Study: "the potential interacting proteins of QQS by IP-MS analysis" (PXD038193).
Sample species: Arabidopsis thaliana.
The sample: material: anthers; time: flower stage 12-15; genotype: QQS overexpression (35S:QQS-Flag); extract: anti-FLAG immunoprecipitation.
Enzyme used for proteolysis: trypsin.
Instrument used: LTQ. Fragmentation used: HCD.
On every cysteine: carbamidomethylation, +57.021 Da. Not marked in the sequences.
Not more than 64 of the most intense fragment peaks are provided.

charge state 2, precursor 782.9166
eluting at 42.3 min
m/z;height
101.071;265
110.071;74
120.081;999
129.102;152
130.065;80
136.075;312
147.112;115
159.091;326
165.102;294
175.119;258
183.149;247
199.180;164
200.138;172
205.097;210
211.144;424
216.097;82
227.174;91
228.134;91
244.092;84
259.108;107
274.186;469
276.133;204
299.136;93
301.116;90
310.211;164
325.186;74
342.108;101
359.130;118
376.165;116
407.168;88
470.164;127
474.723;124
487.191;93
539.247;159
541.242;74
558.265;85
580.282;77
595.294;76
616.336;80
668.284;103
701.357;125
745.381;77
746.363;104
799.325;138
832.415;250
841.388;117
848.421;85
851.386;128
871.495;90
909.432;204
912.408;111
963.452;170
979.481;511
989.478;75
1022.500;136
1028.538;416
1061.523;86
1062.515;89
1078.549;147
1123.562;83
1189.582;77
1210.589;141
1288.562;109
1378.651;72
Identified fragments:
175.119  y1 +R
746.363  y6
909.432  y7 +Y
1022.500  y8 +I
1123.562  y9 +T
1210.589  y10 +S
227.174  b2 +LL
199.180  a2
101.071  imm(Q)
136.075  imm(Y)
Top hit: LLQSTIYEVDLDR (prob. 0.90)
PTMs: none | Molecular formula: C69H113N17O24 | Precursor mass error: +2.7 ppm | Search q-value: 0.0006 | Observed mass: 1563.819 Da | Order not fixed by the main ion series: E8-D12
Likely also present: WGDQVFSENLDVR, charge 2, m/z 782.88; its peaks: y2 274.186, b4 487.191, y5 616.336, y6 745.381, y7 832.415, y8 979.481, y9 1078.549, y12 1378.651